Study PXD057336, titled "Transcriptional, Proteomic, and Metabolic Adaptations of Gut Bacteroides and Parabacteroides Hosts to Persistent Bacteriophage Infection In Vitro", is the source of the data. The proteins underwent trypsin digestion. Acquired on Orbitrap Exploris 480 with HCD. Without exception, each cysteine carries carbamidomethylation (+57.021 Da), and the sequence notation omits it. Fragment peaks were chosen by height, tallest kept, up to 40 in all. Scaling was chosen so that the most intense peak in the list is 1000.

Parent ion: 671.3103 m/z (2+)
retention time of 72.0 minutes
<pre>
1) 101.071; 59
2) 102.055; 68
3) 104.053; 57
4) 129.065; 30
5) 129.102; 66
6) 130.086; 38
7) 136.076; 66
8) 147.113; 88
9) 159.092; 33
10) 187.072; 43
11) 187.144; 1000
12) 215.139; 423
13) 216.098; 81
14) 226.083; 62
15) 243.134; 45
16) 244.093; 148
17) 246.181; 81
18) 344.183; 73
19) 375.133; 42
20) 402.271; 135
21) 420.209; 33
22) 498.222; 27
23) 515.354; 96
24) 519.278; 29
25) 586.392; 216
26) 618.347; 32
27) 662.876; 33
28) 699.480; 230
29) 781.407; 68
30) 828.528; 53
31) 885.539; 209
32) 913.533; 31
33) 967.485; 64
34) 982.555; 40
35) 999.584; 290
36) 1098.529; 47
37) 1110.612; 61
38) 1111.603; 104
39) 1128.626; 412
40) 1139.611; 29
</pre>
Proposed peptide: NEMWYVVSADK [0.99]
Mass error: -0.8 ppm
Intensity explained: 22%
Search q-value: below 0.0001
Ion assignments:
immonium E	102.055
immonium M	104.053
y1-H2O	129.102
y1-NH3	130.086
immonium Y	136.076
y1	147.113
immonium W	159.092
a2	216.098
b2-H2O	226.083
b2	244.093
b3	375.133
y4	420.209
y5	519.278
y6	618.347
y7	781.407
y8	967.485
y9	1098.529
Looks chimeric with: TLENGEIALGVVK (2+), giving b2 215.139, y2 246.181, b3 344.183, y4 402.271, y5 515.354, y6 586.392, y7 699.480, y9 885.539, y10 999.584, y11 1128.626